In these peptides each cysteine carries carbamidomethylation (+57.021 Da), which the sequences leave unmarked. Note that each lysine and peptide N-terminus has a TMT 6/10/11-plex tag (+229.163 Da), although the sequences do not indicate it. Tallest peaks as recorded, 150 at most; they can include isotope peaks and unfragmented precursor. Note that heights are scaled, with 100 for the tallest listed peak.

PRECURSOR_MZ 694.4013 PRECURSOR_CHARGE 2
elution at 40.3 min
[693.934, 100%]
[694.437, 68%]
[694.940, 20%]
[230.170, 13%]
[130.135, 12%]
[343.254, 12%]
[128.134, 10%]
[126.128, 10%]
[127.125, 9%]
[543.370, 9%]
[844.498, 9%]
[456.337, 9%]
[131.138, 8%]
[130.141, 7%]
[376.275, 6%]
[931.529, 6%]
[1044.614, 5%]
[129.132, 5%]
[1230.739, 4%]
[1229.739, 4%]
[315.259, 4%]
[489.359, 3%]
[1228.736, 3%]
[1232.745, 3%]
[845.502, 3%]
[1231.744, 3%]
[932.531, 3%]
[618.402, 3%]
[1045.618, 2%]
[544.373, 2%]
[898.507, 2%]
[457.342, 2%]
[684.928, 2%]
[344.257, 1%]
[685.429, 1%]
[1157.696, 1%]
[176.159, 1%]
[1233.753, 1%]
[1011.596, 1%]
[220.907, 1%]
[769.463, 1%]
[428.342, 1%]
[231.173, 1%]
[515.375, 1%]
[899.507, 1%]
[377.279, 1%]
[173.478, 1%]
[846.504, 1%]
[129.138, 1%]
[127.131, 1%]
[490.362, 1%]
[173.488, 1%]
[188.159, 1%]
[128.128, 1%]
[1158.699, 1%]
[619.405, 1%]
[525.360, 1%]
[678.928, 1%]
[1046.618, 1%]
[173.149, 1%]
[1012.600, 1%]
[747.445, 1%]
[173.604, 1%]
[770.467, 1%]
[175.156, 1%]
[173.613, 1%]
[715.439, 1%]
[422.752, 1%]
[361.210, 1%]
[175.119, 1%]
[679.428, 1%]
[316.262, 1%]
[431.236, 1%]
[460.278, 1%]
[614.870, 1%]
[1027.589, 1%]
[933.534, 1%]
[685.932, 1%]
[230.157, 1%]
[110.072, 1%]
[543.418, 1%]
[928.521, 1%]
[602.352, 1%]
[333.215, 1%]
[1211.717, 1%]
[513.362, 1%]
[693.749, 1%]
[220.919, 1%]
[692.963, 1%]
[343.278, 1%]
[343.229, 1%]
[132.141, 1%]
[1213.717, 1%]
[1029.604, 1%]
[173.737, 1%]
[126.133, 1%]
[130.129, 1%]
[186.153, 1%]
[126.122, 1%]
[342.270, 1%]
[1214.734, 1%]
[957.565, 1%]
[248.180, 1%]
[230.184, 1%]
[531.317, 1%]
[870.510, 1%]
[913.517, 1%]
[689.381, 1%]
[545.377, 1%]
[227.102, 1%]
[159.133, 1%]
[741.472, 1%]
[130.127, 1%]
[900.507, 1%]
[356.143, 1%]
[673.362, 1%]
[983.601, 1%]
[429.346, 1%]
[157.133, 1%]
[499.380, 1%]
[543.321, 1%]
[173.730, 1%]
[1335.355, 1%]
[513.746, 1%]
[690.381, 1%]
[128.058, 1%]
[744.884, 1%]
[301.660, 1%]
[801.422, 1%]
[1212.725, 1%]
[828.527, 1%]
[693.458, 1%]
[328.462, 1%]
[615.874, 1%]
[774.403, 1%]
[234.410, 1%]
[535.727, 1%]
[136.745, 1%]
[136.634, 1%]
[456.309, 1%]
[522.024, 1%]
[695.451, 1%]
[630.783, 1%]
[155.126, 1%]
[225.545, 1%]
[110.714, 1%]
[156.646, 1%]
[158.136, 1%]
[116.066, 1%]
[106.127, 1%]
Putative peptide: MVAAILEQQR (prob. 90%)
Modifications: only the fixed ones; Chemical formula: C57[13C]4H107N16[15N]O17S; Mass error: +1.8 ppm; Explained intensity: 20%; Cleavages seen: 8 of 9; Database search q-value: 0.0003; Observed mass: 1386.788 Da; Order taken from the database: none
Assignments: 126.122 is reporter, 126.128 is reporter, 126.133 is reporter, 127.125 is reporter, 127.131 is reporter, 128.128 is reporter, 128.134 is reporter, 129.132 is reporter, 129.138 is reporter, 130.129 is reporter, 130.135 is reporter, 130.141 is reporter, 131.138 is reporter, 132.141 is reporter iso1, 175.119 is y1, 230.170 is tag ion, 231.173 is tag ion iso1, 333.215 is a1, 361.210 is b1, 431.236 is y3, 460.278 is b2, 531.317 is b3, 602.352 is b4, 673.362 is y5, 715.439 is b5, 828.527 is b6, 928.521 is y8, 957.565 is b7, 1027.589 is y9
Probable second peptide in the scan: LLSPEEIK [z=2] - 376.275 is y1, 456.337 is b2, 489.359 is y2, 543.370 is b3, 618.402 is y3, 747.445 is y4, 769.463 is b5, 844.498 is y5, 898.507 is b6, 931.529 is y6, 1011.596 is b7, 1044.614 is y7

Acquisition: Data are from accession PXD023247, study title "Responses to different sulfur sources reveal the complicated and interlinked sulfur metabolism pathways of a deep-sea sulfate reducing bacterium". This sample is of Oceanidesulfovibrio marinus origin. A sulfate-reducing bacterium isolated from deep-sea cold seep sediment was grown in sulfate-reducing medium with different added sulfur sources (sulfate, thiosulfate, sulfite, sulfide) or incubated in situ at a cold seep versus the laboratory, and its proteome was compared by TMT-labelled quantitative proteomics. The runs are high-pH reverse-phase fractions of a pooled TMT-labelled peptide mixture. The proteins were cleaved with trypsin. Fragmentation: HCD; instrument: Q Exactive Plus.